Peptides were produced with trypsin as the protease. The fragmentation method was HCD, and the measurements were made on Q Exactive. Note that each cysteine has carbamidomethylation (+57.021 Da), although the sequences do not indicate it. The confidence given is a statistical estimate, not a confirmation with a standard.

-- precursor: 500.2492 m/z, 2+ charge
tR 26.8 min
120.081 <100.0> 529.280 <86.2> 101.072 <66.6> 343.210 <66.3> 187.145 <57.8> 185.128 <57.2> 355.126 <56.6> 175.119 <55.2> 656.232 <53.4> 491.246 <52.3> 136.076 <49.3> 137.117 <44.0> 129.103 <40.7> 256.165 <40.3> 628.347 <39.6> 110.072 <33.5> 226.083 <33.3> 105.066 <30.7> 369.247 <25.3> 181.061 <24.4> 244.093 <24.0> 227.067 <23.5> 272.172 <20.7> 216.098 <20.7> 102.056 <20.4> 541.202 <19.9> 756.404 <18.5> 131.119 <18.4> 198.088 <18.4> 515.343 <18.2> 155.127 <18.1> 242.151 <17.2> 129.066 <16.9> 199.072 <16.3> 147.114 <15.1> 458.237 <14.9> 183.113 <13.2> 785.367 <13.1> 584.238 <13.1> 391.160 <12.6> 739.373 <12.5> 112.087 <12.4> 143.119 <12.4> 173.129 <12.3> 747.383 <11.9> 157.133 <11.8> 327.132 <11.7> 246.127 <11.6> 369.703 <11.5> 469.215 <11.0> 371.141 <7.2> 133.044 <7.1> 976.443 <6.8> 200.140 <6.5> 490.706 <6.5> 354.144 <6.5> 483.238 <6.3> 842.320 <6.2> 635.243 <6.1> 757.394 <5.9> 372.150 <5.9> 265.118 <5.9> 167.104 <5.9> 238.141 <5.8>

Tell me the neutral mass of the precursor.
998.484 Da, where the mass equals 2 times (m/z − 1.00728).

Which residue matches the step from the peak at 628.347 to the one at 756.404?
The residue mass of glutamine (Q) is 128.059, which matches the gap of 128.057.

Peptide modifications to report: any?
Yep: a heavy SILAC label on R8.

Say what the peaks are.
y1 +R[Label:13C(6)15N(4)] 185.13; y2 +A 256.17; y3 +I 369.25; y4 +C 529.28; y5 +V 628.35; y6 +Q 756.40; b2 +QD 244.09; b3 +Q 372.15; y6-NH3 739.37; b2-H2O 226.08; b2-NH3 227.07; b3-H2O 354.14; b3-NH3 355.13; a1 101.07; a2 216.10; prec-H2O^2 491.25; imm. C(cam) 133.04

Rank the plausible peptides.
QDQVCIAR[Label:13C(6)15N(4)] (almost certain)

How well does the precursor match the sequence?
Calc. m/z 500.2494, error -0.4 ppm.